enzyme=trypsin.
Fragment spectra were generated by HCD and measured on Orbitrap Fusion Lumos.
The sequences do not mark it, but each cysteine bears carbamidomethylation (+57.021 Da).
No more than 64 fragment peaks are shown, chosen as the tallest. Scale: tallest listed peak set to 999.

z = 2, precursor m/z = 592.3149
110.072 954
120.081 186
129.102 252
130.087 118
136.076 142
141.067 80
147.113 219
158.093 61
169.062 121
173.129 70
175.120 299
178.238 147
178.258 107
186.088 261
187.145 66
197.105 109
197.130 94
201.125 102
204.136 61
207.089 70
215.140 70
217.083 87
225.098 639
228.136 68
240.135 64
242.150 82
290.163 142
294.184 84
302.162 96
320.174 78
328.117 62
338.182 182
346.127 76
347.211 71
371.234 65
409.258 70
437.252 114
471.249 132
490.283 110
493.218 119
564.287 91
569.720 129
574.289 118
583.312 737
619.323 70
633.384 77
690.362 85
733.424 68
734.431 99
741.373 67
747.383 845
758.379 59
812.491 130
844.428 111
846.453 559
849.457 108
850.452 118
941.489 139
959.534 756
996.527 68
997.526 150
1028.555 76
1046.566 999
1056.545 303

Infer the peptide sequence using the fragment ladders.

Precursor m/z 592.3149 at 2+ works out to 1182.615 Da neutral mass.

y series (read from the C-terminus; start 19.018, water plus a proton):
y1 175.120: +156.102 = R
y(n) 490.283: +315.163 = unidentified residues
y(n) 619.323: +129.040 = E
y(n) 690.362: +71.039 = A
y(n) 747.383: +57.021 = G
y(n) 846.453: +99.070 = V
y(n) 959.534: +113.081 = L/I
y(n) 1046.566: +87.032 = S
Taking the last y ion from MH+ leaves 137.06 = H

b series (read from the N-terminus; start 1.007, a proton):
b2 225.098: +224.091 = a gap (could be H + S, in either order)
b3 338.182: +113.084 = L/I
b4 437.252: +99.070 = V

That gives HSLVGAE[gap 315.163]R; these steps do not settle the rest. Mass does not tell L from I, so L stands for either.

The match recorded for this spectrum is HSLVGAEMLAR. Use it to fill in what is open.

- MLA: calculated 315.162, observed 315.163
Its calculated mass is 1182.618 Da, and the precursor gives 1182.615.

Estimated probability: 99%
Peak assignments: 175.120 [y1] | 490.283 [y4] | 619.323 [y5] | 690.362 [y6] | 747.383 [y7] | 846.453 [y8] | 959.534 [y9] | 1046.566 [y10] | 225.098 [b2] | 338.182 [b3] | 437.252 [b4] | 158.093 [y1-NH3] | 1028.555 [y10-H2O] | 207.089 [b2-H2O] | 320.174 [b3-H2O] | 197.105 [a2] | 409.258 [a4] | 583.312 [prec-H2O²⁺] | 173.129 [int. SL-CO] | 201.125 [int. SL] | 228.136 [int. VGA] | 110.072 [imm H]